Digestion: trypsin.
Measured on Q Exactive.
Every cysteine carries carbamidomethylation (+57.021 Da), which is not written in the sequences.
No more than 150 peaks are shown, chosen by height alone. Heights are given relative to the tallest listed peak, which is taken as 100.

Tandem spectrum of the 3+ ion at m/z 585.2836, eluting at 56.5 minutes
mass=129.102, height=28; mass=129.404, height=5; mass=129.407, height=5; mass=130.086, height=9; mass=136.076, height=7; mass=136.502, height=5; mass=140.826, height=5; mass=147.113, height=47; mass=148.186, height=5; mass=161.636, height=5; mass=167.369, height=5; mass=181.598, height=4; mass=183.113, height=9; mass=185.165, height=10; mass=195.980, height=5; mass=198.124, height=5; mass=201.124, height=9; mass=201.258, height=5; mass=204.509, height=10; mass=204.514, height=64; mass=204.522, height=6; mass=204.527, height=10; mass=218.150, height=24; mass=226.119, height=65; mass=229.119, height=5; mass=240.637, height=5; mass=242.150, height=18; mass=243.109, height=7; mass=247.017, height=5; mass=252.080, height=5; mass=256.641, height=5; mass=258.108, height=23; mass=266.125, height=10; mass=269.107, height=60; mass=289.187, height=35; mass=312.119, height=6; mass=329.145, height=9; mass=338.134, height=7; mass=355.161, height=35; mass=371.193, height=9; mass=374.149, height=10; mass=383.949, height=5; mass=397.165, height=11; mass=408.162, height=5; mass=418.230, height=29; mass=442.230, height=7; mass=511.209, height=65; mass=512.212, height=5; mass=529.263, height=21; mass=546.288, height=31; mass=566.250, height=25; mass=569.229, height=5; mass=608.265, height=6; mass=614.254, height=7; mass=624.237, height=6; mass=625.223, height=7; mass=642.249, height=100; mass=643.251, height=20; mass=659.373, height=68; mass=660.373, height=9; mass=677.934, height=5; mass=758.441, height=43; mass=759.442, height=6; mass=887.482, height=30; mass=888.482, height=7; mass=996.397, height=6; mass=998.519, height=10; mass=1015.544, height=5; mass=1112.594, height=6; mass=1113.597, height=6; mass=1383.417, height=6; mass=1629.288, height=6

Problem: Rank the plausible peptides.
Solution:
  MHQNMPQEVLQEAAK (prob. 99%)

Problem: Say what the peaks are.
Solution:
| m/z | ion |
|---|---|
| 147.113 | y1 |
| 218.150 | y2 |
| 289.187 | y3 |
| 418.230 | y4 |
| 546.288 | y5 |
| 659.373 | y6 |
| 758.441 | y7 |
| 887.482 | y8 |
| 1015.544 | y9 |
| 1112.594 | y10 |
| 269.107 | b2 |
| 397.165 | b3 |
| 511.209 | b4 |
| 642.249 | b5 |
| 996.397 | b8 |
| 129.102 | y1-H2O |
| 130.086 | y1-NH3 |
| 201.124 | y2-NH3 |
| 529.263 | y5-NH3 |
| 998.519 | y9-NH3 |
| 624.237 | b5-H2O |
| 625.223 | b5-NH3 |
| 614.254 | a5 |
| 198.124 | internal PQ-CO |
| 226.119 | internal PQ |
| 229.119 | internal EV |
| 242.150 | internal LQ |
| 243.109 | internal QN |
| 258.108 | internal QE |
| 266.125 | internal HQ |
| 329.145 | internal QEA |
| 355.161 | internal PQE |
| 371.193 | internal LQE |
| 374.149 | internal QNM |
| 442.230 | internal LQEA |
| 512.212 | b4 iso1 |
| 643.251 | b5 iso1 |
| 660.373 | y6 iso1 |
| 759.442 | y7 iso1 |
| 888.482 | y8 iso1 |
| 1113.597 | y10 iso1 |

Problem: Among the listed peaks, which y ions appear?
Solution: y1, y2, y3, y4, y5, y6, y7, y8, y9 and y10.

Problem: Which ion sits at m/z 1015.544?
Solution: What appears at m/z 1015.544 is y9, namely the last 9 residues (QEVLQEAAK), charge 1+.

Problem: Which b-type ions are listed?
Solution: b2, b3, b4, b5 and b8.